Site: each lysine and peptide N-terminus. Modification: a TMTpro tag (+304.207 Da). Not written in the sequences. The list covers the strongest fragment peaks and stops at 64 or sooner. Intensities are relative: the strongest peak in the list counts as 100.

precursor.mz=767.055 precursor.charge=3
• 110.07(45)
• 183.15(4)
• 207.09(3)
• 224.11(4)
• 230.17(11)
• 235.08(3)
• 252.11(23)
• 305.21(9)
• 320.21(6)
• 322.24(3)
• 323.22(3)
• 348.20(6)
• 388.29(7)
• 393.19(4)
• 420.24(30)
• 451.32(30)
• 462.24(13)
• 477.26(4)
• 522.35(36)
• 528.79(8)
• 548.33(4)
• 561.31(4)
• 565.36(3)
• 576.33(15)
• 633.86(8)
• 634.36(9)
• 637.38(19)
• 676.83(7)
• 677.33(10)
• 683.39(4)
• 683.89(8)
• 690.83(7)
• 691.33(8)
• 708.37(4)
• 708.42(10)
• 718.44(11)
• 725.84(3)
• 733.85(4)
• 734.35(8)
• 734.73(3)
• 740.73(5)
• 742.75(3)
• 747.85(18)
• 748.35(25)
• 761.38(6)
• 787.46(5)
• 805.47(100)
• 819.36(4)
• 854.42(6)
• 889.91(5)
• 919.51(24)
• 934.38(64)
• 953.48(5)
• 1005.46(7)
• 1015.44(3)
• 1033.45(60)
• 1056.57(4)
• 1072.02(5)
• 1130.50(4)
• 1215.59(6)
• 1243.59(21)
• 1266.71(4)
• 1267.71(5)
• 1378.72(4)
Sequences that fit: {"DGVY[Phospho]DVPLHNPADAK": 0.99}
Molecular formula: C87[13C]14H158N21[15N]4O33P | Matched intensity: 82% | Bonds covered: 14 of 14 | Measured neutral mass: 2298.143 Da | Order not shown by the fragments: none
Marked peaks: {"Imm-H": 110.07, "int. HN-CO": 224.11, "int. HN": 252.11, "tag ion": 305.21, "int. PLH": 348.20, "b1+": 420.24, "y1+": 451.32, "int. PLHN": 462.24, "b2+": 477.26, "y2+": 522.35, "y7++": 528.79, "a3+": 548.33, "b3+": 576.33, "y9++": 633.86, "y9++ 13C": 634.36, "y3+": 637.38, "y10++": 683.39, "b9++": 690.83, "b9++ 13C": 691.33, "y4+": 708.42, "b10++": 747.85, "b10++ 13C": 748.35, "prec-NH3+++": 761.38, "y5-H2O+": 787.46, "y5+": 805.47, "b4+": 819.36, "y6+": 919.51, "b5+": 934.38, "a6+": 1005.46, "b6-H2O+": 1015.44, "b6+": 1033.45, "y7+": 1056.57, "b7+": 1130.50, "a8+": 1215.59, "b8+": 1243.59, "y9+": 1266.71, "y9+ 13C": 1267.71}

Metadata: Sample conditions: fraction: 5. The digest was prepared with trypsin. Fragmentation | HCD.